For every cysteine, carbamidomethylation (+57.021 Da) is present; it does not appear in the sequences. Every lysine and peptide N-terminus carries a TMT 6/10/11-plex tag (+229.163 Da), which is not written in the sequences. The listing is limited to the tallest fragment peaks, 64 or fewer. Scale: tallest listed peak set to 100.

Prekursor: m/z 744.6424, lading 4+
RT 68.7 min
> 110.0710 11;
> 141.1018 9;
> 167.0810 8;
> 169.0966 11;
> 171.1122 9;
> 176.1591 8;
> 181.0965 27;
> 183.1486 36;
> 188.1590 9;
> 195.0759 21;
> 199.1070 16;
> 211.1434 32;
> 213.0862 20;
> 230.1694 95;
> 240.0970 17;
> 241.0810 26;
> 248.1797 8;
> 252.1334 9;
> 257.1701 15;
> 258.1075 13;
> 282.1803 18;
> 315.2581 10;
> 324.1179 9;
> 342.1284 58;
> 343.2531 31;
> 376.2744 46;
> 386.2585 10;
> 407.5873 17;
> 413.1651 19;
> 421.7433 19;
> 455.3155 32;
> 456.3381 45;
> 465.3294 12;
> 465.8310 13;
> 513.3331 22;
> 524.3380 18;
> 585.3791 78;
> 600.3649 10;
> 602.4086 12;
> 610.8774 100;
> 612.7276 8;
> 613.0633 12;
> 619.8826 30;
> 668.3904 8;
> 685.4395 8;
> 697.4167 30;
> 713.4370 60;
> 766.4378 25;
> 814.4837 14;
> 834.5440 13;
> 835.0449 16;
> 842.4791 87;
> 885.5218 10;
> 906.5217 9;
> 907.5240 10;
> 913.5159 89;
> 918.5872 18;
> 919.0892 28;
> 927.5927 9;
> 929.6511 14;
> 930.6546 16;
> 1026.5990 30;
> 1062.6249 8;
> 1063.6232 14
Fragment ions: 376.2744 y1 +K | 513.3331 y2 +H | 257.1701 y2^2 | 600.3649 y3 +S | 697.4167 y4 +P | 343.2531 b1 +L | 456.3381 b2 +L | 585.3791 b3 +E | 713.4370 b4 +Q | 842.4791 b5 +E | 913.5159 b6 +A | 1026.5990 b7 +L | 766.4378 y5-98 | 610.8774 y7-98^2 | 668.3904 y8-98^2 | 315.2581 a1 | 685.4395 a4 | 814.4837 a5 | 885.5218 a6 | 213.0862 int. DP | 240.0970 int. EQ-18 | 258.1075 int. EQ | 455.3155 int. PK | 110.0710 H immonium | 230.1694 intact tag
Best candidate: LLEQEALMEQQDPKS(+79.97)PSHK (0.99)
Elemental formula: C118[13C]12H215N29[15N]3O42PS
Calculated mass: 2974.5444 Da
Mass error: -1.3 ppm
Share of listed intensity explained: 59%
Bond coverage: 11 of 18
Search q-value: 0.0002
From protein: Formin-like protein 2 (FMNL2, Q96PY5)
Protein positions: 1002-1020
Neutral mass: 2974.540 Da
Residues whose order the peaks leave open: M8-S15

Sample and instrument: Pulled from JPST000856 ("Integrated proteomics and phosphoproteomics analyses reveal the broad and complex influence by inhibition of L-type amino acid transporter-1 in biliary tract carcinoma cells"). Sampled organism(s): Homo sapiens. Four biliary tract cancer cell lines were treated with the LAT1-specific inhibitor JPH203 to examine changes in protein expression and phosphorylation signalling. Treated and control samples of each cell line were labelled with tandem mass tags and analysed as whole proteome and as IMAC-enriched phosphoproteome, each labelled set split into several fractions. The sample: strain: KKU-213; material: biliary tract cancer cells; extract: IMAC phosphopeptide enrichment. The enzyme used for digestion was trypsin. Run on Q Exactive.